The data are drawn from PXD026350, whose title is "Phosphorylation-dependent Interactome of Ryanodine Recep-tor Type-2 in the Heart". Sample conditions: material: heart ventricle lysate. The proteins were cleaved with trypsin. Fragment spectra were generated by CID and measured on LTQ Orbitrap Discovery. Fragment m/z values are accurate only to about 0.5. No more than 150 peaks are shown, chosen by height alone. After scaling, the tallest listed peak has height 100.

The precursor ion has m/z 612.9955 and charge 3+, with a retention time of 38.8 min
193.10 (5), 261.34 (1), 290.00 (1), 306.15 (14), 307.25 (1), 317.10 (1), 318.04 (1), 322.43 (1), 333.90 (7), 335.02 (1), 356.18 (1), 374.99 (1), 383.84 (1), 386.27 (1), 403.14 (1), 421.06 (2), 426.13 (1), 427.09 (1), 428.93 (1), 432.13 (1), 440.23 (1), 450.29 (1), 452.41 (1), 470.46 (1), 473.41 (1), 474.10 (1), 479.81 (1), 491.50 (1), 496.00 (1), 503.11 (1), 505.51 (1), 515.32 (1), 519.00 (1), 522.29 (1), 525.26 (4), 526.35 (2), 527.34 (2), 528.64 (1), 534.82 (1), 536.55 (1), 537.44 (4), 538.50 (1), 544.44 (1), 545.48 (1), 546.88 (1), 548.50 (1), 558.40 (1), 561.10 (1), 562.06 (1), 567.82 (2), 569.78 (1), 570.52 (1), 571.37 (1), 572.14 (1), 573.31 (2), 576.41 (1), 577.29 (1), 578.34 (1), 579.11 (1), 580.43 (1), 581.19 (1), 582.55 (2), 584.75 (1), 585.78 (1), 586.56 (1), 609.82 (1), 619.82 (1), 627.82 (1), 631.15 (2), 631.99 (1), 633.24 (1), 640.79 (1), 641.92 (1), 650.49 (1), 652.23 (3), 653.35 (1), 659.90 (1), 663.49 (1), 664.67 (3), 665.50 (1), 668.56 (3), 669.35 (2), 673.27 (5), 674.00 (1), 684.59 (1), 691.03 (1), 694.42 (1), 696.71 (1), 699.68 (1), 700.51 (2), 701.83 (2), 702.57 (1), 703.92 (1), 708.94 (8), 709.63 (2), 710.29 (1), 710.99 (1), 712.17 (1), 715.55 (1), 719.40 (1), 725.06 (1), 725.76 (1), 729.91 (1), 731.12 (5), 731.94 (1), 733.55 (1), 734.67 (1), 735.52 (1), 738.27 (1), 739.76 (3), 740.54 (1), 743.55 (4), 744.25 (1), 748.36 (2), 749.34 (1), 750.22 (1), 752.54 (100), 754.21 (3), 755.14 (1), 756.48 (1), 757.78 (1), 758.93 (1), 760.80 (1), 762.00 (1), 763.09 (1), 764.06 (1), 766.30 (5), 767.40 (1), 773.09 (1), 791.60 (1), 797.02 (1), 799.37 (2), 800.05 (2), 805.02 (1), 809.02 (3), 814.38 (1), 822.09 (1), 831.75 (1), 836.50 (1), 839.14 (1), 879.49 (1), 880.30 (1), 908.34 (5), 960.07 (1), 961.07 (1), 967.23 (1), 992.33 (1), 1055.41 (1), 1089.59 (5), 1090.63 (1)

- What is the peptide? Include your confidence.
  - [Carbamidomethyl]-YLSAQKPLLNDSQFR (85%)

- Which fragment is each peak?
  652.23 -> y5; 766.30 -> y6; 1089.59 -> y9; 673.27 -> y11(2+); 708.94 -> y12(2+); 752.54 -> y13(2+); 809.02 -> y14(2+); 421.06 -> b3; 743.55 -> y13-18(2+); 800.05 -> y14-18(2+); 193.10 -> a1; 306.15 -> a2; 653.35 -> y5+i; 767.40 -> y6+i; 1090.63 -> y9+i

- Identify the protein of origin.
  Carnitine O-palmitoyltransferase 2, mitochondrial (Cpt2, P52825), residues 64 to 78.